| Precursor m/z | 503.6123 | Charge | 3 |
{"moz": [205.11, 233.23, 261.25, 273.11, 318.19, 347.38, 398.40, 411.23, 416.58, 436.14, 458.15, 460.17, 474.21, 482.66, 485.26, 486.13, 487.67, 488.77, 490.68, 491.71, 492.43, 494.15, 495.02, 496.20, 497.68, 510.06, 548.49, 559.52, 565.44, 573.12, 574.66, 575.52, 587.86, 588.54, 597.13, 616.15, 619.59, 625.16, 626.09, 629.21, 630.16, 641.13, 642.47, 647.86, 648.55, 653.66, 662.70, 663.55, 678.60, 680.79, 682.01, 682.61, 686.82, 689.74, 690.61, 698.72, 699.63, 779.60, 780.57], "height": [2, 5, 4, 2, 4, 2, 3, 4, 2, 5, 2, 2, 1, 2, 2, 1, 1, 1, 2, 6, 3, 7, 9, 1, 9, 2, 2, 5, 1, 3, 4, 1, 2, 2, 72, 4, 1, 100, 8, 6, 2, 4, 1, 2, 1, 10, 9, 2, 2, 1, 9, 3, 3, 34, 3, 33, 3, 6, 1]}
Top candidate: IFTETVDKIDLSK - 98%
Modified residues: none
Share of listed intensity explained: 38%
Backbone bonds with an ion: 3 of 12
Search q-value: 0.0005
Order not fixed by the main ion series: T3-S12
Fragment ions: {"y11++": 625.16, "y12++": 698.72, "b12++": 682.01, "p-H2O+++": 497.68, "a2": 233.23, "b2": 261.25}

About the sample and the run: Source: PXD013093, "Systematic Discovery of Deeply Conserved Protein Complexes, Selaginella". Species sampled: Selaginella moellendorffii. The sample: run type: fraction series; material: green tissue; extract: native protein extract, size exclusion chromatography; fraction: SEC fraction 23. Peptides were generated by digestion with trypsin. Data were collected on Orbitrap Fusion Lumos. Fragment tolerance: 0.5 m/z.